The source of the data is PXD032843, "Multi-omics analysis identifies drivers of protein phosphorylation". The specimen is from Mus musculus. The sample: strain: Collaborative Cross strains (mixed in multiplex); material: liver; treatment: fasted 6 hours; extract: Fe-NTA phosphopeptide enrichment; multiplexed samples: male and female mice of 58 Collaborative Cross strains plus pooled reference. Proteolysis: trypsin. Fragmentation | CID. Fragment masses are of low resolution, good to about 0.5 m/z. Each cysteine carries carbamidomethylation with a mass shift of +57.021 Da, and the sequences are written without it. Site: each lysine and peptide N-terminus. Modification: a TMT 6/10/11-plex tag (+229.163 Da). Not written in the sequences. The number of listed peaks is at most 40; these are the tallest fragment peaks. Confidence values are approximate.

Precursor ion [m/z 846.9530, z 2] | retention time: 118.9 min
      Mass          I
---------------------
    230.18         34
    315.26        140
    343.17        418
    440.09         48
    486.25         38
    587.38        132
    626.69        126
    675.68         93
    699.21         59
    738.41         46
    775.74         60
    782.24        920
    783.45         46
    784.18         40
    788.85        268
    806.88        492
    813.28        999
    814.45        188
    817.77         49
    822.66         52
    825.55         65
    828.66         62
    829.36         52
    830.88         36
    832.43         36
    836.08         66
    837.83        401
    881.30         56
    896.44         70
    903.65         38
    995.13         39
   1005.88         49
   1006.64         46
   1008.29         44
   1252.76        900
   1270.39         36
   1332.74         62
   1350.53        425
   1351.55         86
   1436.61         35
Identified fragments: 315.26 -> a1 | 343.17 -> b1 | 440.09 -> b2 | 486.25 -> y4 | 587.38 -> y5 | 626.69 -> y11-H3PO4^2 | 675.68 -> y11^2 | 782.24 -> b5-H3PO4 | 813.28 -> y7 | 814.45 -> y7 iso1 | 837.83 -> prec-H2O^2 | 896.44 -> y8-H3PO4 | 1008.29 -> b7-H3PO4 | 1252.76 -> y11-H3PO4 | 1350.53 -> y11 | 1351.55 -> y11 iso1
Peptide call: IPCVT[Phospho]PETVVIR, probability 99%
PTMs: phosphorylation on T5 | Elemental formula: C69[13C]4H127N17[15N]O23PS | Monoisotopic mass: 1691.8884 Da | Bond coverage: 5 of 11 | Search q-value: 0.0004 | Taxon: Mus musculus | Observed mass: 1691.891 Da | Order not fixed by the main ion series: C3-T5, P6-E7, V9-R12